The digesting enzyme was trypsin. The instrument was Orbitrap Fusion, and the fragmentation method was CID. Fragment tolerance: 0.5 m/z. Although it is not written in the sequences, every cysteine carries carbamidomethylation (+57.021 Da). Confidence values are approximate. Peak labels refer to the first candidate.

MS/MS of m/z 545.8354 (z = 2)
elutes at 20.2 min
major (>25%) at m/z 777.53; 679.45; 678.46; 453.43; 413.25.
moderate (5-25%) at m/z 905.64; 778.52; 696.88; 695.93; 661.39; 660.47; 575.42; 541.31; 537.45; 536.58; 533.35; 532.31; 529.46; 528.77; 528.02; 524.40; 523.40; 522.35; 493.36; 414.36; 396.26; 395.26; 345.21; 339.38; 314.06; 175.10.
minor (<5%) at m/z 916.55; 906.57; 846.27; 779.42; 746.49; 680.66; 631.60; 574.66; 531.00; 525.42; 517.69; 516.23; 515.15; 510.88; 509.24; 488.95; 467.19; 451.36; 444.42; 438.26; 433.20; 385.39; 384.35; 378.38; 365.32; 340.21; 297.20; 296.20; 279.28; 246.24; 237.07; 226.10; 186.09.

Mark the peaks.
y1 = 175.10, b2 = 186.09, b3-18 = 296.20, y3 = 345.21, b4-18 = 395.26, b4 = 413.25, b4 isotope = 414.36, y4 = 444.42, y8^2 = 453.43, a5 = 522.35, b5-18 = 532.31, y5 = 541.31, y6 = 678.46, y6 isotope = 679.45, b7 = 746.49, y7 = 777.53, y7 isotope = 778.52, y8 = 905.64, y8 isotope = 906.57, b9 = 916.55

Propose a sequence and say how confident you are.
GQKVHPVGIR, secure, 99%

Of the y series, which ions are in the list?
y1, y3, y4, y5, y6, y7 and y8.

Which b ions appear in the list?
b2, b4, b7 and b9.

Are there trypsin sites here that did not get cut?
1 left uncut: after K3.